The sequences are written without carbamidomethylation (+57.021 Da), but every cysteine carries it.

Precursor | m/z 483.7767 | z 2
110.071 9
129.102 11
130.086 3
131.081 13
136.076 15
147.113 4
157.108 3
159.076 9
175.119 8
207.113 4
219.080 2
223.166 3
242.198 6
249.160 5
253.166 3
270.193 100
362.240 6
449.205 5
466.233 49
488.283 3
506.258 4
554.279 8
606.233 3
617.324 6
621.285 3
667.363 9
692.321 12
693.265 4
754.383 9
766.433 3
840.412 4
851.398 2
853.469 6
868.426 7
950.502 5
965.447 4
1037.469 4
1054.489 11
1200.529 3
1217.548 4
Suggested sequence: LSVIHQNR, 90%
Modified residues: none
Chemical formula: C41H71N15O12
Calculated mass: 965.5407 Da
Intensity explained: 12%
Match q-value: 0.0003
Peak labels: 110.071 immonium H, 157.108 y1-H2O, 175.119 y1, 554.279 y4, 667.363 y5, 766.433 y6, 853.469 y7

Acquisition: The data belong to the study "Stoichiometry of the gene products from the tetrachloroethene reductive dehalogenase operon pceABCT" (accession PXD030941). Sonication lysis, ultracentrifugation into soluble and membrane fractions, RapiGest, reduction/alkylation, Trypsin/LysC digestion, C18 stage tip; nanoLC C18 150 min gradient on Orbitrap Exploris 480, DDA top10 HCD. The digestion used trypsin. Instrument | Orbitrap Exploris 480.